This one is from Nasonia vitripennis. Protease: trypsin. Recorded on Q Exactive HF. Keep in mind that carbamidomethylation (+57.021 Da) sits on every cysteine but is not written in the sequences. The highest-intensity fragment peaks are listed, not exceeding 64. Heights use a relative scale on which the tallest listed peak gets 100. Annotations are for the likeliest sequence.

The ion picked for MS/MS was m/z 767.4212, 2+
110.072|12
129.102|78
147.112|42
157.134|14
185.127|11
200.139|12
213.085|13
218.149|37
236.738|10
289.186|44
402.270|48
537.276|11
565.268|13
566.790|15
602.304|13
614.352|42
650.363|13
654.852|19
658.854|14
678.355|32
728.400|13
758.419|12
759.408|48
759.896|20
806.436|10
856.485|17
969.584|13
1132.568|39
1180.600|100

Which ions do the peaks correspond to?
147.112 → y1
218.149 → y2
289.186 → y3
402.270 → y4
614.352 → y6
728.400 → y7
856.485 → y8
969.584 → y9
185.127 → b2
565.268 → b5
678.355 → b6
806.436 → b7
1132.568 → b10
566.790 → b10^2
658.854 → b12^2
129.102 → y1-H2O
200.139 → y2-H2O
157.134 → a2
537.276 → a5
650.363 → a6
758.419 → p-H2O^2
213.085 → internal PD
110.072 → immonium H

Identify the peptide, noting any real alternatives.
ALQDHLKNPDIAAK (prob. 99%)

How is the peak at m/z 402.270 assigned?
mz=402.270; ion=y4; description=the last 4 residues (IAAK), charge 1+

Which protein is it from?
Stress-induced-phosphoprotein 1 (100119701, A0A7M7G5E0), residues 523 to 536.

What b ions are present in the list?
b2, b5, b6, b7, b10 and b12.